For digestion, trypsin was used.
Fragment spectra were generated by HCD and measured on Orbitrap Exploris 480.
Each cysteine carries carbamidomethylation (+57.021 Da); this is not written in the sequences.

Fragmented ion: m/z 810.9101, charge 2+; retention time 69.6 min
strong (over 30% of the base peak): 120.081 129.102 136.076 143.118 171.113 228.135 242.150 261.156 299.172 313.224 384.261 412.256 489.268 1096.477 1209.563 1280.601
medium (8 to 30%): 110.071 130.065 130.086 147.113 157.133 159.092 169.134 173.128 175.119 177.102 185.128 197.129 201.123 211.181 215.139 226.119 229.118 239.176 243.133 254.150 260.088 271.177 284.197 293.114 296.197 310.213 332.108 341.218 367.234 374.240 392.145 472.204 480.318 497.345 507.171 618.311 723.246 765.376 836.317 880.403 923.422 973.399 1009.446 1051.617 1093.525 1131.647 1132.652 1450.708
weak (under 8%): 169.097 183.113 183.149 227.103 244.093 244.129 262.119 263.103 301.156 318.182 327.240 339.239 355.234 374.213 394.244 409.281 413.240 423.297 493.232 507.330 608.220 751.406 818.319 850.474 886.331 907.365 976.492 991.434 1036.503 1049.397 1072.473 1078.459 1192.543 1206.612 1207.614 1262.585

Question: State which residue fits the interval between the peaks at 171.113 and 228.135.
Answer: The residue matching the gap of 57.022 is glycine (G), residue mass 57.021.

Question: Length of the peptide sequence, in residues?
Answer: It contains 15 residues.

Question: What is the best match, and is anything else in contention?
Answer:
1. GLGLALSEDFEDLNK - high

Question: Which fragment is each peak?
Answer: imm. F at 120.081, y1-H2O at 129.102, y1-NH3 at 130.086, a2 at 143.118, y1 at 147.113, int. LA-CO at 157.133, b2 at 171.113, int. LS-CO at 173.128, int. LS-H2O at 183.113, int. LA at 185.128, int. LS at 201.123, b3 at 228.135, int. DL at 229.118, int. GLA at 242.150, y2-NH3 at 244.129, y2 at 261.156, int. DF at 263.103, int. LGL at 284.197, a4 at 313.224, int. SED at 332.108, b4 at 341.218, int. LGLA at 355.234, y3 at 374.240, a5 at 384.261, int. EDF at 392.145, b5-H2O at 394.244, b5 at 412.256, int. EDLN at 472.204, y4 at 489.268, int. DFED at 507.171, b6-H2O at 507.330, y5 at 618.311, y6 at 765.376, y7 at 880.403, y8-H2O at 991.434, y8 at 1009.446, y9-H2O at 1078.459, y9 at 1096.477, y10-NH3 at 1192.543, y10 at 1209.563, y11-H2O at 1262.585, y11 at 1280.601, y13 at 1450.708